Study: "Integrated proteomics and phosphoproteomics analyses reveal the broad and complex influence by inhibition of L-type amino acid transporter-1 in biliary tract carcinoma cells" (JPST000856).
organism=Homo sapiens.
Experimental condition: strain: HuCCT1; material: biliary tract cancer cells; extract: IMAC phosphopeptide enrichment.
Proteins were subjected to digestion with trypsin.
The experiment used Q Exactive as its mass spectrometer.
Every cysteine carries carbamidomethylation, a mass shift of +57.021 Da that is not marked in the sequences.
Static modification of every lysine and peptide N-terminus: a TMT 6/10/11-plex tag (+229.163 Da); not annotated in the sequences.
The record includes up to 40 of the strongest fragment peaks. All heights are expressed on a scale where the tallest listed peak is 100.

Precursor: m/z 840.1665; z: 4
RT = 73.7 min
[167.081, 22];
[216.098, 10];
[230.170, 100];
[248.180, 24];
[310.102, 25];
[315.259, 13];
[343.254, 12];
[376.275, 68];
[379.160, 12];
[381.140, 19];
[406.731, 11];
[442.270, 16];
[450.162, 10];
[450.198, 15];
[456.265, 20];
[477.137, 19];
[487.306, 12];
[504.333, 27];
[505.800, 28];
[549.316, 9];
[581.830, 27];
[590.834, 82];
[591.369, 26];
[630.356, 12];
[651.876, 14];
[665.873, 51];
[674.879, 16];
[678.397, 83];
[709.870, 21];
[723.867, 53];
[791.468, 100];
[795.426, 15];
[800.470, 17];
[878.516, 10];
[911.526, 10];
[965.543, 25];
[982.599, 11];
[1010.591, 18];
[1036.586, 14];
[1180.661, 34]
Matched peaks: {"y1+ +K": 376.275, "y2+ +Q": 504.333, "y3+ +S": 591.369, "y4+ +S": 678.397, "y6+ +SL": 878.516, "y7+ +S": 965.543, "y8+ +A": 1036.586, "b5++": 406.731, "b6+ +V": 911.526, "b6++": 456.265, "b7+ +V": 1010.591, "b7++": 505.800, "b8++ +S": 549.316, "b11++ +T[Phospho]PA": 723.867, "y2-NH3+": 487.306, "y10-H2O++": 630.356, "b5-NH3+": 795.426, "b9-H3PO4+": 1180.661, "b9-H3PO4++": 590.834, "b11-H3PO4++": 674.879, "a7+": 982.599, "SQ internal": 216.098, "PS[Phospho]PD internal": 477.137, "tag ion": 230.170}
Proposed peptide: RTPNNVVST[Phospho]PAPS[Phospho]PDASQLASSLSSQK
Chance of being right: 0.65
Other contenders: RTPNNVVST[Phospho]PAPSPDAS[Phospho]QLASSLSSQK - 0.30
Same sequence; the site is what is uncertain.
Protein: LIM domain only protein 7 (LMO7, Q8WWI1)
Taxon: Homo sapiens
Measured neutral mass: 3356.637 Da